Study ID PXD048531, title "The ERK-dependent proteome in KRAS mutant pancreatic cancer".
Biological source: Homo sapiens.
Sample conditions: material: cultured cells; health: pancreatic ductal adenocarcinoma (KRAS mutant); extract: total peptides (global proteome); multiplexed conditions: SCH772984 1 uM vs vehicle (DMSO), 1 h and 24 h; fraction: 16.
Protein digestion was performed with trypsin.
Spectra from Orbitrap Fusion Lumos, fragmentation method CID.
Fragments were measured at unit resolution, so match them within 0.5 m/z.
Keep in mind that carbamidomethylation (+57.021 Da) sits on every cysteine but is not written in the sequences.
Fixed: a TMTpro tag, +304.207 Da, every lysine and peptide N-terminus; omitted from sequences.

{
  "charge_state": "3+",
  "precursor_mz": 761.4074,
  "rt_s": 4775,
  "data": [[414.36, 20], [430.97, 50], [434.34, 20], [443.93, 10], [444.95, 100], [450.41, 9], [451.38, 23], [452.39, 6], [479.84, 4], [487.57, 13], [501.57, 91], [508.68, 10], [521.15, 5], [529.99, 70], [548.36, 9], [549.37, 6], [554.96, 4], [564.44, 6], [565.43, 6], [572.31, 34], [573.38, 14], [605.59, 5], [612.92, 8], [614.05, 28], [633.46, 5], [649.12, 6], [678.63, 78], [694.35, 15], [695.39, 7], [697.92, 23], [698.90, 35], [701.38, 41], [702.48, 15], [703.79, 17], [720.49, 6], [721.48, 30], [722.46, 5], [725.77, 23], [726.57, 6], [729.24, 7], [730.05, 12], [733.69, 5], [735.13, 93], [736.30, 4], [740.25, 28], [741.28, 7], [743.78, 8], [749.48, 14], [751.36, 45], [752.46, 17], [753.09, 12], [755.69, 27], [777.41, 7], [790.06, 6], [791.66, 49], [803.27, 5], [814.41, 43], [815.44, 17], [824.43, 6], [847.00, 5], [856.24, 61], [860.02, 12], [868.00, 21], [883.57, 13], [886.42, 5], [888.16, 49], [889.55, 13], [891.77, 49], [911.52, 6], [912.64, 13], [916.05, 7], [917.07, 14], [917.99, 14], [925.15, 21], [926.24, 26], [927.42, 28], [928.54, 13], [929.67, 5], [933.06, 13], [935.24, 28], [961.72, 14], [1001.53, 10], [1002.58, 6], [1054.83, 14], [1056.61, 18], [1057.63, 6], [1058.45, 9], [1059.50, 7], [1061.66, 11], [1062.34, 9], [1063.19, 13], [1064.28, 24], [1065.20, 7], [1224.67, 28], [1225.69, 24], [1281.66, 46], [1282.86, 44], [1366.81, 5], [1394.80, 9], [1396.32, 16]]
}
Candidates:
1) EPYGHLGPAELLEASPAAR (99%)
Elemental formula: C96[13C]7H161N25[15N]2O31 | Precursor mass error: -1.0 ppm | Cleavages seen: 15 of 18 | From protein: Ribosomal oxygenase 1 (RIOX1, Q9H6W3) | Location: 95-113 | Protein's organism: Homo sapiens | Precursor neutral mass: 2281.200 Da | Order not shown by the fragments: P2-Y3, P16-A18
Peak identities:
- y4, 414.36
- b1, 434.34
- b5^2, 444.95
- b6^2, 501.57
- b7^2, 529.99
- y11^2, 564.44
- y6, 572.31
- y6+i, 573.38
- y12^2, 612.92
- b9^2, 614.05
- b10^2, 678.63
- b3, 694.35
- b3+i, 695.39
- y14^2, 697.92
- y7, 701.38
- y7+i, 702.48
- b11^2, 735.13
- b4, 751.36
- b4+i, 752.46
- precursor-H2O^3, 755.69
- b12^2, 791.66
- y8, 814.41
- y8+i, 815.44
- b13-H2O^2, 847.00
- b13^2, 856.24
- b14^2, 891.77
- y18-H2O^2, 916.05
- y18^2, 925.15
- y9, 927.42
- y9+i, 928.54
- b15^2, 935.24
- b6, 1001.53
- b6+i, 1002.58
- b18^2, 1054.83
- y10, 1056.61
- y10+i, 1057.63
- b7, 1058.45
- b7+i, 1059.50
- y12, 1224.67
- y12+i, 1225.69
- y13, 1281.66
- y13+i, 1282.86
- y14, 1394.80